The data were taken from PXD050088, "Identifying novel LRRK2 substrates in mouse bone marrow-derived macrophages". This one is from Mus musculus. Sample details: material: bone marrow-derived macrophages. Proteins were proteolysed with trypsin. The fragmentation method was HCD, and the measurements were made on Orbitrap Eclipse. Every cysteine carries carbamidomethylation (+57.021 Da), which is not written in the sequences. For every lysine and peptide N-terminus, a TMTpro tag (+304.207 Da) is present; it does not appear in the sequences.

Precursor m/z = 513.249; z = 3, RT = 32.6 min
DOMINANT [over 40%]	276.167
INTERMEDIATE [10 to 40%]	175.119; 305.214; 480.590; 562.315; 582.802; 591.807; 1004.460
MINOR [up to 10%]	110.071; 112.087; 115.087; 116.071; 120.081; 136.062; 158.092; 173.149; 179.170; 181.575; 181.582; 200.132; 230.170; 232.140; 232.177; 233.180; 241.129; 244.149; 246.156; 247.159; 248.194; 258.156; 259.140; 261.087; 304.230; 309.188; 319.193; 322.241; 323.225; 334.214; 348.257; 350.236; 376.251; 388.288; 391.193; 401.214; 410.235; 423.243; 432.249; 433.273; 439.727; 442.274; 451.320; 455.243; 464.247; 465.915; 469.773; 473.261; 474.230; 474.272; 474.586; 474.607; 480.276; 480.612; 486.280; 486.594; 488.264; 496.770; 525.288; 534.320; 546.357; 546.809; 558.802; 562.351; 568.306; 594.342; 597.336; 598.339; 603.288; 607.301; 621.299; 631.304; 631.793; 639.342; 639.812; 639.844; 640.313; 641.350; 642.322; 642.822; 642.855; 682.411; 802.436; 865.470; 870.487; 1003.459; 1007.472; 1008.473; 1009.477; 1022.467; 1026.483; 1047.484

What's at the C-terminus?
R, that is, arginine.

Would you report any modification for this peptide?
Yes. What should be reported: phosphorylation on T7.

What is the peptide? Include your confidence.
AGETRFT[+79.9663]DTR
Est. probability: 99%

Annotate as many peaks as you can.
y2 = 276.17, b8-H3PO4++ = 582.80, parent-H3PO4+++ = 480.59, b3 = 562.32, y1 = 175.12, whole tag = 305.21, y7-H3PO4++ = 439.73, b7-H3PO4++ = 525.29, y5-H3PO4 = 621.30, b5++ = 410.24, y2-NH3 = 259.14, b2 = 433.27, b1 = 376.25, y1-NH3 = 158.09, a3 = 534.32, y2-H2O = 258.16, b8++ = 631.79, R-NH3 immonium = 112.09, F immonium = 120.08, y4-H3PO4 = 474.23, y3 = 391.19, a1 = 348.26, b5-NH3 = 802.44

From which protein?
Elongation factor 2 (Eef2, P58252), residues 51 to 60.